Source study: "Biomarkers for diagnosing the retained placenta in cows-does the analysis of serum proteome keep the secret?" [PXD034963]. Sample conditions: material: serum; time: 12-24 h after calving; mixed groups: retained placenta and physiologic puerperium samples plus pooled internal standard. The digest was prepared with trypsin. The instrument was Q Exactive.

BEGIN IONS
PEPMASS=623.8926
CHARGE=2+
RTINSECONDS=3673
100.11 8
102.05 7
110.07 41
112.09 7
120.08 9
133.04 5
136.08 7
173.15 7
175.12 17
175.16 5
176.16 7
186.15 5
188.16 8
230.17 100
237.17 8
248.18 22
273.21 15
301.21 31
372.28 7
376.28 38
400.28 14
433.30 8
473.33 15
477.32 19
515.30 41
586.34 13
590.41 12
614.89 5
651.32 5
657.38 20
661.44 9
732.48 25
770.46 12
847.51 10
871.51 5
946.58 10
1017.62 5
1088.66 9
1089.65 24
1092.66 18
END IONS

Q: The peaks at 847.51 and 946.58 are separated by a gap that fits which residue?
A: They sit 99.07 apart, and that matches valine (V) (residue mass 99.07).

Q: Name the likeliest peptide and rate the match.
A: [TMT6plex]-AVDAALTK[TMT6plex] (almost certain, 99%)

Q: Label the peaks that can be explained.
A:
mz,ion
230.17,tag ion
273.21,a1+
301.21,b1+
372.28,a2+
376.28,y1+
400.28,b2+
477.32,y2+
515.30,b3+
586.34,b4+
590.41,y3+
614.89,precursor-H2O++
657.38,b5+
661.44,y4+
732.48,y5+
770.46,b6+
847.51,y6+
871.51,b7+
946.58,y7+

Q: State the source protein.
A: Kininogen-2 (KNG2, P01045), residues 35 to 42; number of other genes with the same peptide: 1.

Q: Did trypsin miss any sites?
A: No missed sites.

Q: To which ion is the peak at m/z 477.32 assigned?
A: At m/z 477.32: y2+, corresponding to the last 2 residues (TK), charge 1+.